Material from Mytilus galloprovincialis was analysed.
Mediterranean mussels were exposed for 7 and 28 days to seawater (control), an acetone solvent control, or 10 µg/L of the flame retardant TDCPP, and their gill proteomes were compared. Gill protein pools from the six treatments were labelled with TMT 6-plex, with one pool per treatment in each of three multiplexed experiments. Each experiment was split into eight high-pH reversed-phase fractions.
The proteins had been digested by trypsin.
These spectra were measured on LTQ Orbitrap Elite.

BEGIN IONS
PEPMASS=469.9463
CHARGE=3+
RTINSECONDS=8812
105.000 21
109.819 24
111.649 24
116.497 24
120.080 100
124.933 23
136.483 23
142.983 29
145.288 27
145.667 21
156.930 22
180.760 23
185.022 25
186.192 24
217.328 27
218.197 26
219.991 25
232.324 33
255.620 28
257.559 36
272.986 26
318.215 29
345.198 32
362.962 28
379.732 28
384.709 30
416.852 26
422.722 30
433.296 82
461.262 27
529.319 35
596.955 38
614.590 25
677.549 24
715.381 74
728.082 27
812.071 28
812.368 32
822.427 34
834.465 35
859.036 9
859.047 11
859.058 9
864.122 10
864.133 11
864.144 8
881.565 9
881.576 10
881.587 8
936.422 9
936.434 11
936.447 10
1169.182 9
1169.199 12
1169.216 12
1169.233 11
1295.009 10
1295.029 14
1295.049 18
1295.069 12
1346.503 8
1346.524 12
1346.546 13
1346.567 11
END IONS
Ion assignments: immonium F at 120.080 | b1 at 345.198 | y2 at 433.296 | b3 at 529.319 | b5 at 715.381
Peptide call: [+229.1629]-DIAEGFLGK[+229.1629]
Match confidence: 0.90
Alternative assignments: nothing close
Modified residues: a TMT 6/10/11-plex tag on the N-terminus and a TMT 6/10/11-plex tag on K9
Theoretical neutral mass: 1406.8175 Da
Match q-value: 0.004
Neutral mass: 1406.817 Da
Order taken from the database: I2-A3, E4-G5, F6-L7, G8-K9